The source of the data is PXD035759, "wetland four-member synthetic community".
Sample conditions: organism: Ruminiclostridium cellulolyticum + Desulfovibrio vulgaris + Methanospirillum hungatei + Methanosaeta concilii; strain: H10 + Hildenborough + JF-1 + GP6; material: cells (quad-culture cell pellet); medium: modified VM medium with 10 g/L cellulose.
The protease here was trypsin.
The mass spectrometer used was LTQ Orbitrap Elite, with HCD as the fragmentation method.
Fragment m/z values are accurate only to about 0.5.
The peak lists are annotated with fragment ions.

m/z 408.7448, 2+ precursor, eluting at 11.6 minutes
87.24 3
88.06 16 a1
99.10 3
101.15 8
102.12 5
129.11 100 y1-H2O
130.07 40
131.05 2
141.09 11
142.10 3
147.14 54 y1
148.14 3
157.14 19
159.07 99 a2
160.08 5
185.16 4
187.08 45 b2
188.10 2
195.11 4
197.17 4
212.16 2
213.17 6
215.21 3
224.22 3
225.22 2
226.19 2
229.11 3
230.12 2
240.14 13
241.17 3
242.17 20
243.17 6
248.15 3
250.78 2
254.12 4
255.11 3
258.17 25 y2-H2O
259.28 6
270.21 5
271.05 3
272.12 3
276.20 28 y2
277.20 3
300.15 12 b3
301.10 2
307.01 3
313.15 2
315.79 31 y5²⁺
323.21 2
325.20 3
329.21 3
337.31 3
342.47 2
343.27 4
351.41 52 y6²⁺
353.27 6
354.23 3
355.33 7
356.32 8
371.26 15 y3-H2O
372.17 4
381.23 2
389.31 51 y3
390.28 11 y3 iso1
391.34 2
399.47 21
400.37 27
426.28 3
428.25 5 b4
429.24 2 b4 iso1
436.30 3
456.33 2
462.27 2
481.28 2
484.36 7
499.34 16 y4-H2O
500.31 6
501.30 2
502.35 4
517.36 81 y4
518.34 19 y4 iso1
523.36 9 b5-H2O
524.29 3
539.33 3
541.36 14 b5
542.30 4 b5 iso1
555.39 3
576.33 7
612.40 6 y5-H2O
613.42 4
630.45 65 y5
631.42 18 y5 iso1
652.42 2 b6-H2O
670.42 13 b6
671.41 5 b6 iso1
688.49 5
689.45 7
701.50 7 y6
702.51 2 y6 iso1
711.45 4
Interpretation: DAIKIEK 99%
Mods: none
Molecular formula: C36H65N9O12
Mass error: -0.3 ppm
Bonds covered: 6 of 6
Protein's organism: Ruminiclostridium cellulolyticum
Neutral mass: 815.475 Da